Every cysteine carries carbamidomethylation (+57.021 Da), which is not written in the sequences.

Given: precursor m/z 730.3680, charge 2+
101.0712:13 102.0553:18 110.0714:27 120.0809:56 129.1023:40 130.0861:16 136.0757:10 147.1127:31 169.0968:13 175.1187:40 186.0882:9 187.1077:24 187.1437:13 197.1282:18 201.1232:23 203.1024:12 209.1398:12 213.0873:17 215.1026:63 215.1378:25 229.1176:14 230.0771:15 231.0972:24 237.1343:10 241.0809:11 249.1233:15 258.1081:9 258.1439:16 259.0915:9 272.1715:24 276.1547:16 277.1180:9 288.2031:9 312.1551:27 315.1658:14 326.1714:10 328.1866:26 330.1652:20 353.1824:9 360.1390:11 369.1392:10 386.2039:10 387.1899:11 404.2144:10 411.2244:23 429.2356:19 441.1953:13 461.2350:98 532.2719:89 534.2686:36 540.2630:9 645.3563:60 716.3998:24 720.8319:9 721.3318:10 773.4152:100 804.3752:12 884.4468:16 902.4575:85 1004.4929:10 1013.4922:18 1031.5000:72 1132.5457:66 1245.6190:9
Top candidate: VDLTEEGALAGQEK
Confidence: 99%
Mods: none
Elemental formula: C61H102N16O25
Calculated mass: 1458.7202 Da
Precursor error: +0.9 ppm
Intensity explained: 76%
Cleavages seen: 12 of 13
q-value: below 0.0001
Order not shown by the fragments: V1-D2
Explained peaks: [(147.1127, "y1 +K"), (276.1547, "y2 +E"), (404.2144, "y3 +Q"), (461.2350, "y4 +G"), (532.2719, "y5 +A"), (645.3563, "y6 +L"), (716.3998, "y7 +A"), (773.4152, "y8 +G"), (902.4575, "y9 +E"), (1031.5000, "y10 +E"), (1132.5457, "y11 +T"), (215.1026, "b2 +VD"), (328.1866, "b3 +L"), (429.2356, "b4 +T"), (129.1023, "y1-H2O"), (130.0861, "y1-NH3"), (258.1439, "y2-H2O"), (386.2039, "y3-H2O"), (387.1899, "y3-NH3"), (884.4468, "y9-H2O"), (1013.4922, "y10-H2O"), (411.2244, "b4-H2O"), (540.2630, "b5-H2O"), (187.1077, "a2"), (186.0882, "internal GQ"), (187.1437, "internal LT-CO"), (197.1282, "internal LT-H2O"), (201.1232, "internal DL-CO"), (203.1024, "internal TE-CO"), (213.0873, "internal TE-H2O"), (215.1378, "internal LT"), (229.1176, "internal DL"), (231.0972, "internal TE"), (241.0809, "internal EE-H2O"), (258.1081, "internal QE"), (259.0915, "internal EE"), (312.1551, "internal DLT-H2O"), (330.1652, "internal DLT"), (360.1390, "internal TEE"), (101.0712, "Imm-Q"), (102.0553, "Imm-E")]

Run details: Sample origin: Homo sapiens. Sample details: strain: VCaP; material: prostate cancer cell line. Digestion: trypsin. The spectra come from Q Exactive Plus, and fragmentation was by HCD.